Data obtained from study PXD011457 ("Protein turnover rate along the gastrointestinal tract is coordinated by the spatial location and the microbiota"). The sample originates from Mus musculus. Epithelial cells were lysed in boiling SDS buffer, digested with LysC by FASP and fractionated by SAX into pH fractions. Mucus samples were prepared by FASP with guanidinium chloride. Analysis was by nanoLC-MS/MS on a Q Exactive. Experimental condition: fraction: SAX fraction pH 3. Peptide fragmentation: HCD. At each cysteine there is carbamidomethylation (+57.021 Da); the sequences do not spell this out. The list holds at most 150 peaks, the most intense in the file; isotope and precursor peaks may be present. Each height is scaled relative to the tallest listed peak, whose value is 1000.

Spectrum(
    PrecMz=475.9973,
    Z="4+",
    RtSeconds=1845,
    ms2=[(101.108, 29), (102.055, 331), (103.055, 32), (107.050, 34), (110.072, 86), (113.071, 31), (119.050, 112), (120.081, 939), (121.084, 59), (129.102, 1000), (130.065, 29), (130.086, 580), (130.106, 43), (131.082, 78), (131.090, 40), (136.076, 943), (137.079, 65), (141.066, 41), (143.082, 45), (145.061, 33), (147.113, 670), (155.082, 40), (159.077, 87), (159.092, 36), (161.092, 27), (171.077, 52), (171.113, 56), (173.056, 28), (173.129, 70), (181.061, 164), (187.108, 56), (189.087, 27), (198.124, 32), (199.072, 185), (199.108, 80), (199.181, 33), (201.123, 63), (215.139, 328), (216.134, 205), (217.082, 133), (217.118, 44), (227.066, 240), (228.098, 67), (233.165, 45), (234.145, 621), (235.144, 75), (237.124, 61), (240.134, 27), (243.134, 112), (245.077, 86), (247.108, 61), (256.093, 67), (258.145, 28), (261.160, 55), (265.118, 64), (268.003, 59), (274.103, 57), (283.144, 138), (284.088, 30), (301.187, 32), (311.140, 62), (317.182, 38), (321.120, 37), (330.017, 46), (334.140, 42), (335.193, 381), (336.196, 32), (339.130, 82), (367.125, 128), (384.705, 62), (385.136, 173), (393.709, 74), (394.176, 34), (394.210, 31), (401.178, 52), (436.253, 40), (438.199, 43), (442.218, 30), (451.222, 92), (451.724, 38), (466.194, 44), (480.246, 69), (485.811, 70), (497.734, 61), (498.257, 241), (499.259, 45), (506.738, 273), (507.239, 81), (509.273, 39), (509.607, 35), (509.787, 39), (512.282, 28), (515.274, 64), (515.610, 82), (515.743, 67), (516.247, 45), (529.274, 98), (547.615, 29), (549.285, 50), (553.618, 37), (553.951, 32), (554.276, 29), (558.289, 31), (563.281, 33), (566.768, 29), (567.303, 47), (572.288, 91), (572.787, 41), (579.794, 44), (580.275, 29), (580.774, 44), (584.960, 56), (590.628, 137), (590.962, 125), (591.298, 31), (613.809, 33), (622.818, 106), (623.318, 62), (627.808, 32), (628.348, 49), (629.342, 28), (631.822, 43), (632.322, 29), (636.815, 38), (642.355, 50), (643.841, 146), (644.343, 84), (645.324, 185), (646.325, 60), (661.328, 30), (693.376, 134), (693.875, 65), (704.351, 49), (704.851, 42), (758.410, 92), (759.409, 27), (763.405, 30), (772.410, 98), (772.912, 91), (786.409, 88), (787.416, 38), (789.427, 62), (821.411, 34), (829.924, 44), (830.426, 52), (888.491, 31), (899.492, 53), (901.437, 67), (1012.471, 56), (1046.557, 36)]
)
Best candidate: IEDGTVKREDIFYTSK - 0.99
Mods: none
Calculated mass: 1899.9578 Da
Precursor error: +1.2 ppm
Explained intensity: 69%
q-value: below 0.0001
Neutral mass: 1899.960 Da
Order not shown by the fragments: I1-E2, G4-T5, E9-D10
Fragment annotation:
101.108: imm(K)
102.055: imm(E)
120.081: imm(F)
121.084: imm(F) 13C
129.102: y1-H2O
130.086: y1-NH3
130.106: y1-H2O 13C
131.082: internal GT-CO
131.090: y1-NH3 13C
136.076: imm(Y)
137.079: imm(Y) 13C
141.066: internal GT-H2O
145.061: internal DG-CO
147.113: y1
159.077: internal GT
159.092: y3-H2O(2+)
161.092: internal TS-CO
171.077: internal TS-H2O
173.056: internal DG
173.129: internal TV-CO
189.087: internal TS
201.123: internal TV
215.139: a2
216.134: y2-H2O
217.082: internal ED-CO
217.118: y2-NH3
227.066: internal ED-H2O
233.165: internal IF-CO
234.145: y2
237.124: internal YT-CO
240.134: internal GTV-H2O
243.134: b2
245.077: internal ED
247.108: internal YT-H2O
256.093: internal DGT-H2O
258.145: internal GTV
261.160: internal IF
265.118: internal YT
274.103: internal DGT
283.144: internal FY-CO
311.140: internal FY
317.182: y3-H2O
335.193: y3
336.196: y3 13C
401.178: internal RED
480.246: y4-H2O
498.257: y4
499.259: y4 13C
515.274: y13(3+)
515.610: y13(3+) 13C
529.274: internal KRED
553.618: y14(3+)
553.951: y14(3+) 13C
563.281: b10-H2O(2+)
572.288: b10(2+)
572.787: b10(2+) 13C
579.794: y9(2+)
643.841: y10(2+)
644.343: y10(2+) 13C
645.324: y5
646.325: y5 13C
693.376: y11(2+)
693.875: y11(2+) 13C
758.410: y6
759.409: y6 13C
763.405: y13-H2O(2+)
772.410: y13(2+)
772.912: y13(2+) 13C
821.411: y14-NH3(2+)
829.924: y14(2+)
830.426: y14(2+) 13C
899.492: b8